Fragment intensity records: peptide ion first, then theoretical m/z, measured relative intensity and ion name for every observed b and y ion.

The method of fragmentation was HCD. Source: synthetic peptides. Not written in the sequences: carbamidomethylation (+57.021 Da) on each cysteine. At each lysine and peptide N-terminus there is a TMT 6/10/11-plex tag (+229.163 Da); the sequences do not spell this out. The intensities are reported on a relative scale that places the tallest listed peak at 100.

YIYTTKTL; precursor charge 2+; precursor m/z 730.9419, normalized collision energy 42
{393.234, 100.00} [b1]
{506.318, 50.00} [b2]
{590.407, 14.00} [y3]
{614.871, 5.00} [b6++]
{669.381, 30.00} [b3]
{691.455, 17.00} [y4]
{770.429, 17.00} [b4]
{792.503, 18.99} [y5]
{871.476, 7.00} [b5]
{955.566, 18.99} [y6]
{1068.650, 9.00} [y7]

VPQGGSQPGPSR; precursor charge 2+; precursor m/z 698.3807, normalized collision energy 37
{175.119, 11.00} [y1]
{329.239, 54.98} [b1]
{359.204, 2.00} [y3]
{513.278, 12.00} [y5]
{534.265, 9.00} [y11++]
{755.425, 2.00} [b6]
{785.390, 3.00} [y8]
{842.411, 10.00} [y9]
{883.484, 8.00} [b7]
{970.470, 6.00} [y10]
{1037.558, 2.00} [b9]
{1067.523, 100.00} [y11]

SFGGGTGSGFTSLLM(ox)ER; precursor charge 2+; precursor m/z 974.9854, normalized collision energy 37
{175.119, 89.01} [y1]
{304.162, 26.00} [y2]
{317.202, 100.00} [b1]
{464.271, 46.00} [b2]
{521.292, 30.00} [b3]
{578.314, 29.00} [b4]
{635.335, 29.00} [b5]
{686.332, 6.00} [y13++]
{736.383, 30.00} [b6]
{764.397, 3.00} [y6]
{793.404, 25.00} [b7]
{865.445, 4.00} [y7]
{880.436, 39.99} [b8]
{937.458, 56.98} [b9]
{1084.526, 33.01} [b10]
{1185.574, 18.01} [b11]
{1213.588, 3.00} [y11]
{1272.606, 32.01} [b12]
{1371.657, 2.00} [y13]
{1385.690, 23.00} [b13]
{1485.700, 4.00} [y15]
{1498.774, 15.00} [b14]

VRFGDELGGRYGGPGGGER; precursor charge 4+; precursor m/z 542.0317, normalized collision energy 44
{175.119, 87.01} [y1]
{243.174, 18.99} [b2++]
{286.643, 21.00} [y6++]
{304.162, 4.00} [y2]
{315.154, 4.00} [y7++]
{329.239, 28.00} [b1]
{345.218, 5.00} [b4++]
{361.183, 6.00} [y3]
{402.732, 100.00} [b5++]
{418.204, 23.00} [y4]
{439.581, 4.00} [b10+++]
{467.253, 37.01} [b6++]
{475.226, 70.02} [y5]
{523.795, 12.00} [b7++]
{531.757, 5.00} [y11++]
{531.949, 8.00} [b13+++]
{552.306, 18.99} [b8++]
{560.268, 46.00} [y12++]
{572.279, 37.99} [y6]
{580.817, 15.00} [b9++]
{602.315, 6.00} [b16+++]
{616.810, 23.00} [y13++]
{621.322, 4.00} [b17+++]
{629.300, 28.00} [y7]
{681.331, 18.01} [y14++]
{686.322, 62.01} [y8]
{767.356, 5.00} [y16++]
{804.457, 17.00} [b5]
{840.890, 9.00} [y17++]
{849.385, 37.99} [y9]
{933.499, 10.00} [b6]

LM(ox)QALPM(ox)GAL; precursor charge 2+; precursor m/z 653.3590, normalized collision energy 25
{132.102, 2.00} [y1]
{203.139, 1.00} [y2]
{260.160, 2.00} [y3]
{504.249, 50.00} [y5]
{617.333, 2.00} [y6]
{618.348, 2.00} [b3]
{689.385, 11.00} [b4]
{802.469, 100.00} [b5]
{1046.558, 3.00} [b7]

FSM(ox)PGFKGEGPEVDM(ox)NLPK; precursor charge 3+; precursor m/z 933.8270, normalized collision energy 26
{473.328, 100.00} [y2]
{611.306, 16.66} [b3]
{635.357, 16.66} [b7++]
{728.389, 50.00} [b9++]
{847.491, 33.33} [y5]
{869.947, 16.66} [b12++]
{919.482, 33.33} [b13++]
{976.995, 50.00} [b14++]
{1095.088, 16.66} [y16++]
{1164.076, 33.33} [b17++]

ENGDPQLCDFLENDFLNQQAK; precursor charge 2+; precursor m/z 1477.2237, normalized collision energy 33
{359.213, 6.00} [b1]
{376.276, 17.00} [y1]
{447.313, 11.00} [y2]
{473.256, 6.00} [b2]
{530.277, 4.00} [b3]
{575.371, 9.00} [y3]
{645.304, 100.00} [b4]
{703.430, 6.00} [y4]
{817.473, 9.00} [y5]
{870.415, 7.00} [b6]
{930.557, 5.00} [y6]
{983.500, 4.00} [b7]
{1077.625, 8.00} [y7]
{1143.530, 2.00} [b8]
{1192.652, 3.00} [y8]
{1258.557, 7.00} [b9]
{1306.695, 4.00} [y9]
{1405.625, 2.00} [b10]
{1435.738, 2.00} [y10]

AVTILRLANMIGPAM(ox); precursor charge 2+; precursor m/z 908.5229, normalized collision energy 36
{166.053, 43.68} [y1]
{237.090, 28.74} [y2]
{301.207, 93.12} [b1]
{334.143, 58.64} [y3]
{391.165, 79.30} [y4]
{400.276, 59.77} [b2]
{498.842, 4.60} [b7++]
{501.323, 34.47} [b3]
{504.249, 8.04} [y5]
{534.361, 8.04} [b8++]
{591.382, 44.82} [b9++]
{614.407, 34.47} [b4]
{656.902, 86.23} [b10++]
{713.444, 75.88} [b11++]
{727.492, 22.99} [b5]
{741.955, 100.00} [b12++]
{790.481, 26.44} [b13++]
{826.000, 57.47} [b14++]
{883.593, 8.04} [b6]
{996.677, 5.75} [b7]
{1067.714, 6.90} [b8]
{1181.757, 10.35} [b9]
{1312.797, 18.40} [b10]
{1416.770, 4.60} [y13]
{1425.881, 18.40} [b11]
{1482.903, 17.24} [b12]